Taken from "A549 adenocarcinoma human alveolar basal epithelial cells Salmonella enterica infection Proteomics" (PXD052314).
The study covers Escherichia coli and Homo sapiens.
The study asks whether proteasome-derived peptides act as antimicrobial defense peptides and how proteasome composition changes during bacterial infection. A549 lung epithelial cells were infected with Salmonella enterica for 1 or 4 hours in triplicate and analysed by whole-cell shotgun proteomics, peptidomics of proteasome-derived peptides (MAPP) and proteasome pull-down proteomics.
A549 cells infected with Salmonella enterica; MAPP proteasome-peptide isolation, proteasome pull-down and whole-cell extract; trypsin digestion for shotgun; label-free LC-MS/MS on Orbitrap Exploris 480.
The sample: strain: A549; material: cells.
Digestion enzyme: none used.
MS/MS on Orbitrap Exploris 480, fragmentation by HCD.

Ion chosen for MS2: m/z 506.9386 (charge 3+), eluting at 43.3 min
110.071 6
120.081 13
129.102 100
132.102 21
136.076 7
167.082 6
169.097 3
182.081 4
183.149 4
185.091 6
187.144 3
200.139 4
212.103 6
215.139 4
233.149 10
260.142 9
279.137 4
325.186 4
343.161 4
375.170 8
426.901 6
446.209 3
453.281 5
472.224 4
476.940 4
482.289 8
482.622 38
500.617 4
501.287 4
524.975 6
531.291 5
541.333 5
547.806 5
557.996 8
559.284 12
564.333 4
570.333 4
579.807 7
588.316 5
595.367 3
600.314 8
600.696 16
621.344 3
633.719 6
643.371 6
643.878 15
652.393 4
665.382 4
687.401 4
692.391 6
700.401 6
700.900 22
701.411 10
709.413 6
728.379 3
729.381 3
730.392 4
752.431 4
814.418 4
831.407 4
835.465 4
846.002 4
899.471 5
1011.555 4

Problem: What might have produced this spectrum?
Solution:
1. MKDAIKPNLM(ox)QTL (almost certain)

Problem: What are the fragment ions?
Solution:
| m/z | ion |
|---|---|
| 132.102 | y1 |
| 215.139 | y2-H2O |
| 233.149 | y2 |
| 260.142 | b2 |
| 375.170 | b3 |
| 446.209 | b4 |
| 559.284 | b5 |
| 579.807 | b10²⁺ |
| 814.418 | y7-H2O |
| 1011.555 | b9 |